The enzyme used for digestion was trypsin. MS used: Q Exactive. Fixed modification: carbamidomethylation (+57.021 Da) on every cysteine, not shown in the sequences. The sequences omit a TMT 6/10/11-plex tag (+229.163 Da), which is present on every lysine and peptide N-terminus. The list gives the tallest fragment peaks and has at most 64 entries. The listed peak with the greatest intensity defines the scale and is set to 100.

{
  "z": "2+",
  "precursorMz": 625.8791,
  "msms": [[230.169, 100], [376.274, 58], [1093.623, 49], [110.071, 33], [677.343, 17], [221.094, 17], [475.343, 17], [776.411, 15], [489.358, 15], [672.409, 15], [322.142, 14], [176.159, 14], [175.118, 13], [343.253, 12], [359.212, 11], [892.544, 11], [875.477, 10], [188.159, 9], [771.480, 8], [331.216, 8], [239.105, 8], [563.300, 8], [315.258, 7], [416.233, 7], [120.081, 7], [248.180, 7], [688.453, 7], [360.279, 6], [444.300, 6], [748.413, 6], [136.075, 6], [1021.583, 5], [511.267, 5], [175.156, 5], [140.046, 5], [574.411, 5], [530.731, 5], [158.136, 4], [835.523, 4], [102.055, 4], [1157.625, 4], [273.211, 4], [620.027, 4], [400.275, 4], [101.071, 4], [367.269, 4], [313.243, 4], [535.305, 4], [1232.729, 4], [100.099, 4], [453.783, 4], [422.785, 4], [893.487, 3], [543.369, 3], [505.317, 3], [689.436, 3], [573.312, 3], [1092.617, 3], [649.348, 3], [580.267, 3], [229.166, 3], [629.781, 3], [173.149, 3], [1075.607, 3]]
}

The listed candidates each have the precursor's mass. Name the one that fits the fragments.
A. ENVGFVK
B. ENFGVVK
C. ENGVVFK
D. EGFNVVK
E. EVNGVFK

Answer: D
Matched b and y ions: 6 for A, 8 for B, 4 for C, 12 for D and 4 for E.

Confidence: secure
Peaks accounted for:
376.274  y1 +K
475.343  y2 +V
574.411  y3 +V
688.453  y4 +N
835.523  y5 +F
892.544  y6 +G
359.212  b1 +E
416.233  b2 +G
563.300  b3 +F
677.343  b4 +N
776.411  b5 +V
875.477  b6 +V
331.216  a1
535.305  a3
649.348  a4
748.413  a5
102.055  imm. E
120.081  imm. F
230.169  whole tag